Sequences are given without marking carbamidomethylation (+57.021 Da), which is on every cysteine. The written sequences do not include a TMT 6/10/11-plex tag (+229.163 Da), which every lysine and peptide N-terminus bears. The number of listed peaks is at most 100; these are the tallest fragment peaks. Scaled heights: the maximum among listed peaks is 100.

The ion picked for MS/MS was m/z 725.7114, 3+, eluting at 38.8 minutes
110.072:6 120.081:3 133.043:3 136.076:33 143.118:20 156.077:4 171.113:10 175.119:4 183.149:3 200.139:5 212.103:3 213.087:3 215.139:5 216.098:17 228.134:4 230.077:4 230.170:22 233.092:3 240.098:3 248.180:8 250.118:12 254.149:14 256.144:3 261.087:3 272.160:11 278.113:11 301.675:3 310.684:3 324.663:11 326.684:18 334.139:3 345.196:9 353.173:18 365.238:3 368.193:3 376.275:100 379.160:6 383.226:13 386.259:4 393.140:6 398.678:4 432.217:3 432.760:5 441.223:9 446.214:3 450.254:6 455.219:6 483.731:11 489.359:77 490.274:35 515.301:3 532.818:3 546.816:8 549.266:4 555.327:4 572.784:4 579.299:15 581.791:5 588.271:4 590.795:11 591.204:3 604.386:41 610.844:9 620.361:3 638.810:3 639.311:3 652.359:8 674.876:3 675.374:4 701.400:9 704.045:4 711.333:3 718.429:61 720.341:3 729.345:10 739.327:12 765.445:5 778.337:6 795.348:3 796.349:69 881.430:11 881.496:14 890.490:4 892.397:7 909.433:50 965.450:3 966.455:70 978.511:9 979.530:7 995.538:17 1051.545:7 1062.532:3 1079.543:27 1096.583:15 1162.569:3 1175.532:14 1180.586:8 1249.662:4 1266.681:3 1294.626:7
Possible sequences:
* GYECGIGLTNYNDIK [0.99]
Modifications: only the fixed ones
Precursor mass error: +1.8 ppm
Explained intensity: 69%
Cleavages seen: 13 of 14
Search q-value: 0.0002
Taxon: Oceanidesulfovibrio marinus
Measured neutral mass: 2174.112 Da
Order not fixed by the main ion series: G1-Y2
Peak annotations:
ion	m/z
Imm-C(cam)	133.043
Imm-Y	136.076
internal GI-CO	143.118
internal GI	171.113
internal LT	215.139
internal TN	216.098
internal GIG	228.134
internal ND	230.077
intact tag	230.170
internal NY-CO	250.118
internal GLT-H2O	254.149
internal GLT	272.160
internal NY	278.113
y1	376.275
internal TNY	379.160
internal YND	393.140
b2	450.254
y2	489.359
b3	579.299
y3	604.386
y4-NH3	701.400
a4	711.333
y4	718.429
b4	739.327
b5-H2O	778.337
b5	796.349
y5	881.496
b6	909.433
b7	966.455
y6-NH3	978.511
y6	995.538
a8	1051.545
b8	1079.543
y7	1096.583
b9-H2O	1162.569
b9	1180.586
y9-NH3	1249.662
y9	1266.681
b10	1294.626

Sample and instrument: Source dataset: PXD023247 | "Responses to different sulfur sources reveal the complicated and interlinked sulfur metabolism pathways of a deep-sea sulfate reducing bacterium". Species: Oceanidesulfovibrio marinus. Conditions of this sample: run type: fraction series; strain: CS1; material: cells. Digestion: trypsin. Measured on Q Exactive Plus (HCD).